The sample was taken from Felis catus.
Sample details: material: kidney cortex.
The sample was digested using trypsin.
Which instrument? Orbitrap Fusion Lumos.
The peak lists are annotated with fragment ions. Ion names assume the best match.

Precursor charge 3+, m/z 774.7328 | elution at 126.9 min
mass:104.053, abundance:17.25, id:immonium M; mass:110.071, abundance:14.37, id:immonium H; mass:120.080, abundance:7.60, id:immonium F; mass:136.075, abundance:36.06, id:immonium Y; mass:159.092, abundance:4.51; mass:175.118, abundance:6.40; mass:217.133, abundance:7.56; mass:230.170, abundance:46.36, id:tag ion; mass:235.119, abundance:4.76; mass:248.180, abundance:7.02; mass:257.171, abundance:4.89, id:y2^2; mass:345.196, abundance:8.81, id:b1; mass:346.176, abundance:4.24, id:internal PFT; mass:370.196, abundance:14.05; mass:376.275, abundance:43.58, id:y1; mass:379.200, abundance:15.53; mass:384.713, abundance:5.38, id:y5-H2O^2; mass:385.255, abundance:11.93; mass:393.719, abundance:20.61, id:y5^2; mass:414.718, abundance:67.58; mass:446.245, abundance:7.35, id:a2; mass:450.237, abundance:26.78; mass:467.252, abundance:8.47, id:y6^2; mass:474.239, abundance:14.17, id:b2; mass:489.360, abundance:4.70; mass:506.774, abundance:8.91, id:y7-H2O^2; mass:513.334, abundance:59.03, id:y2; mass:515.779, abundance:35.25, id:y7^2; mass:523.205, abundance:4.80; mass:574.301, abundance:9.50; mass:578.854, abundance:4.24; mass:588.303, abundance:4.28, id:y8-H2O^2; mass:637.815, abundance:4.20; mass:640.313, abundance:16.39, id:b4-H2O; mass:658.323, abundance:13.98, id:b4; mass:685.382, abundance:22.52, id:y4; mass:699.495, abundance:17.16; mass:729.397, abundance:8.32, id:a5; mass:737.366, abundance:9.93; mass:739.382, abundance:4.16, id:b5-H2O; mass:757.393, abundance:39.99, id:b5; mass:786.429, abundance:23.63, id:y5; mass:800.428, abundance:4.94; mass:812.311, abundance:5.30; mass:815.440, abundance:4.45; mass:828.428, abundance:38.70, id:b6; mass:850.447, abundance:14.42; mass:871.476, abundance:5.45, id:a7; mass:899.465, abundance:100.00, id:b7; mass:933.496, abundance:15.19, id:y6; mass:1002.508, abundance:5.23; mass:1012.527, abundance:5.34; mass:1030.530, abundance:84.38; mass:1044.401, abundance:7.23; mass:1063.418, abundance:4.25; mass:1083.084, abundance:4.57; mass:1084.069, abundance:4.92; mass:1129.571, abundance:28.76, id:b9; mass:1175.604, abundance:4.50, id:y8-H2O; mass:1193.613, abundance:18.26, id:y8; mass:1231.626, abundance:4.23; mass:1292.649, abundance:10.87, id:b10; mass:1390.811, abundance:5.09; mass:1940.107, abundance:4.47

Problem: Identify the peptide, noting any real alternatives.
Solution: [TMT6plex]-DEPSVAAMVYPFTGDHK[TMT6plex] - 99%
Further peaks fit a co-eluting peptide: [TMT6plex]-DTQYLPLLK[TMT6plex] [z=2] - y2 489.360, b3 574.301, y4 699.495, b4 737.366, b5 850.447